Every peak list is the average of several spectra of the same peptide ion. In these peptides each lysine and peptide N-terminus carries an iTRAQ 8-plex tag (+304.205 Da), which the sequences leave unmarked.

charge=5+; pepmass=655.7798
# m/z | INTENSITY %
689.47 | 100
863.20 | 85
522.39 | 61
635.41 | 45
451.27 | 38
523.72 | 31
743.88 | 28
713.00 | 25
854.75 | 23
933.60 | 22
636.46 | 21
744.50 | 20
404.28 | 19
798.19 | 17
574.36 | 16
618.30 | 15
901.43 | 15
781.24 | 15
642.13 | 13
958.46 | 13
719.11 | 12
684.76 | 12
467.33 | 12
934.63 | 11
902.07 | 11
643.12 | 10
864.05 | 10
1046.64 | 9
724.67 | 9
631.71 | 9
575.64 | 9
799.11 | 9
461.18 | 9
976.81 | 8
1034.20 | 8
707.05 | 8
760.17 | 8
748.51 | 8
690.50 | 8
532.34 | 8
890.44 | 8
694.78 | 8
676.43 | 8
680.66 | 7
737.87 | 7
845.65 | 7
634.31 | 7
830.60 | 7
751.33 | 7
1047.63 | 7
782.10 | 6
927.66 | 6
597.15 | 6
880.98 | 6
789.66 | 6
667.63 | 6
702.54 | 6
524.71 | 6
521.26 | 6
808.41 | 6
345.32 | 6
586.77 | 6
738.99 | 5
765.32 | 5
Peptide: VGIDPFLFSADAAEELKEVIAK
Posterior probability: 0.99
Modifications: only the fixed ones
Elemental formula: C130[13C]21H244N33[15N]3O43
Bonds covered: 9 of 21
Protein match: Aminopeptidase P2 (APP2, Q8RY11)
Protein positions: 187-208
Protein's organism: Arabidopsis thaliana
Assigned peaks: b1 = 404.28; y1 = 451.27; b2 = 461.18; y2 = 522.39; b7 2+ = 523.72; b3 = 574.36; y3 = 635.41; y3 isotope = 636.46; b4 = 689.47; b4 isotope = 690.50; y18 3+ = 863.20; y19 3+ = 901.43; b6 = 933.60; b6 isotope = 934.63; b7 = 1046.64; b7 isotope = 1047.63

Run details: Species of origin: Arabidopsis thaliana. Ion dissociation was performed by CID. Fragments were measured at unit resolution, so match them within 0.5 m/z.